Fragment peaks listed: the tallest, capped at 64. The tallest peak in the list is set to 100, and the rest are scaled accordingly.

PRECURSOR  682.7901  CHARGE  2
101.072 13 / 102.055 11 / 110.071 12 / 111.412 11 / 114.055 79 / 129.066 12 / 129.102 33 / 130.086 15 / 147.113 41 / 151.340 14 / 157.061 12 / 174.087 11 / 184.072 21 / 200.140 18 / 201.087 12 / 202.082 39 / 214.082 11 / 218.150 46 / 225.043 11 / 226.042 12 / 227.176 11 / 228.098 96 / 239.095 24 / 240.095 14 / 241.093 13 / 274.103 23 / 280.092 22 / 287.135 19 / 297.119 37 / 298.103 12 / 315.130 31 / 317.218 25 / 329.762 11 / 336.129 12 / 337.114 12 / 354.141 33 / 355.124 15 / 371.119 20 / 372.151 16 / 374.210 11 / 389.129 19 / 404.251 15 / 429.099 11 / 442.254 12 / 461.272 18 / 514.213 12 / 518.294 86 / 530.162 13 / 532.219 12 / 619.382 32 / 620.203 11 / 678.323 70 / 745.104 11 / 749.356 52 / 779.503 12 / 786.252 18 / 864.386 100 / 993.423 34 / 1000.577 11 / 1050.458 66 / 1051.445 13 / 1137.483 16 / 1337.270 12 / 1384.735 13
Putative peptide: (ac)-ANSGEDAC(cam)GGSVAK (high, 99%)
Modified residues: acetylation on the N-terminus and carbamidomethylation on C8; Formula: C52H85N17O24S; Monoisotopic mass: 1363.5674 Da; Error: -1.3 ppm; Bond coverage: 13 of 13; Residues the ladder does not order: none
Assigned peaks: E immonium (102.055); b1 (114.055); y1-H2O (129.102); y1-NH3 (130.086); y1 (147.113); int(NS-CO) (174.087); int(NS-H2O) (184.072); y2-H2O (200.140); int(NS) (202.082); y2 (218.150); b2 (228.098); int(SGE) (274.103); a3 (287.135); b3-H2O (297.119); b3-NH3 (298.103); b3 (315.130); y3 (317.218); b4-H2O (354.141); b4-NH3 (355.124); b4 (372.151); int(SGED) (389.129); y4 (404.251); y5 (461.272); y6 (518.294); y7 (678.323); y8 (749.356); y9 (864.386); y10 (993.423); y11 (1050.458); y12 (1137.483)

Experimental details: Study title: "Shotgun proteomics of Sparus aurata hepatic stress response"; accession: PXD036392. This one is from Sparus aurata. The sample: material: liver; trial: net handling; time: 45 days. Enzyme used for proteolysis: trypsin. The spectra were recorded on Q Exactive.